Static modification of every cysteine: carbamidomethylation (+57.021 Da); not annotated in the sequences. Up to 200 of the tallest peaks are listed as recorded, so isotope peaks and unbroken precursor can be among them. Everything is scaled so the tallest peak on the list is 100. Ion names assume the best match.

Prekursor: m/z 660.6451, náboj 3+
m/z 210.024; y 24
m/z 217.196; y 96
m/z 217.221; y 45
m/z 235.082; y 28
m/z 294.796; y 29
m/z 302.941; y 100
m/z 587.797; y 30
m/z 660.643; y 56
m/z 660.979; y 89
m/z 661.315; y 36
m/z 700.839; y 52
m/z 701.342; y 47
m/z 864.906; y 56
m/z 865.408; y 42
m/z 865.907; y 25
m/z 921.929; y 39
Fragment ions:
y11++	587.797
y13++ +PE	700.839
y17++	864.906
y18++ +N	921.929
b2-NH3	235.082
parent+++	660.643
parent+++ iso1	660.979
parent+++ iso2	661.315
y13++ iso1	701.342
y17++ iso1	865.408
y17++ iso2	865.907
Matches:
- HNGAAEPEPEAETARGTSR (confidence 0.60)
Precursor neutral mass: 1978.913 Da

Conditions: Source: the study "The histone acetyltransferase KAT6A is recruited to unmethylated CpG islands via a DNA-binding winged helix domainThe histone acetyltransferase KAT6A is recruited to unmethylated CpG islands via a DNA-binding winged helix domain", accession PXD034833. Organism: Homo sapiens. The sample: strain: HEK293; material: cells; extract: FLAG immunoprecipitation. Enzymatic digestion was performed using trypsin. Note that the data were acquired on Q Exactive HF with HCD fragmentation.